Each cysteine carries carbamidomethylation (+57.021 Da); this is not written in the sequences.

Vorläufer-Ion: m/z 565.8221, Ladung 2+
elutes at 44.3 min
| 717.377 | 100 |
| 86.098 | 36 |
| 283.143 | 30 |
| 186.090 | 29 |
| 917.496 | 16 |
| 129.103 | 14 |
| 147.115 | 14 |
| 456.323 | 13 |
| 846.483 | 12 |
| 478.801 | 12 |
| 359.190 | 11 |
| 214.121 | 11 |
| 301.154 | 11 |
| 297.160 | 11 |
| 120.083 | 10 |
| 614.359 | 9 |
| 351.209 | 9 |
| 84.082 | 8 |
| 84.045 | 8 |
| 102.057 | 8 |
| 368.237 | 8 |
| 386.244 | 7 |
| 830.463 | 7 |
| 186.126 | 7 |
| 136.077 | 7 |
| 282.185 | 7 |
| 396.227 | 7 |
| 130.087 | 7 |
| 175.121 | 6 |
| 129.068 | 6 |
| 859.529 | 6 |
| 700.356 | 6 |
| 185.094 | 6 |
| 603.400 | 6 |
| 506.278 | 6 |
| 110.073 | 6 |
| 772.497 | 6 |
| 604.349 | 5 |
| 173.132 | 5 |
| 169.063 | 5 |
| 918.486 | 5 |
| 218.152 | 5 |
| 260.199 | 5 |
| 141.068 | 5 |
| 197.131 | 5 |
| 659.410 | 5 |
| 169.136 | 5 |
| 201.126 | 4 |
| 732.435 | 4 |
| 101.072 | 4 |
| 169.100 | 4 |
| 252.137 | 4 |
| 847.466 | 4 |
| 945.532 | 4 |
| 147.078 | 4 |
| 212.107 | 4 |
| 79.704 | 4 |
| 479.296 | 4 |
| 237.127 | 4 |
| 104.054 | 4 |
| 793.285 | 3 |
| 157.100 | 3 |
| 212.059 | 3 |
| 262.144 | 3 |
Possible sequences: {"ANVNEFPVLK": 0.99}
Chemical formula: C52H83N13O15 | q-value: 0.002 | Protein: Exportin-2 (CSE1L, P55060) | Position in protein: 472-481 | Organism: Homo sapiens | Observed mass: 1129.630 Da | Order not fixed by the main ion series: A1-N2, P7-V8
Ion assignments: 84.05 imm(E-H2O), 84.08 imm(K-NH3), 86.10 imm(L/I), 102.06 imm(E), 120.08 imm(F), 129.10 y1-H2O, 130.09 y1-NH3, 147.12 y1, 169.06 b2-NH3, 186.09 b2, 260.20 y2, 456.32 y4, 603.40 y5, 732.44 y6, 846.48 y7

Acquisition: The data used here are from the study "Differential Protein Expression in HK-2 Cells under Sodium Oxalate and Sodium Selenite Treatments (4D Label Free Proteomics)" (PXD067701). The sample was sourced from Homo sapiens. Digested with trypsin. How were the spectra acquired? On Q Exactive, using HCD.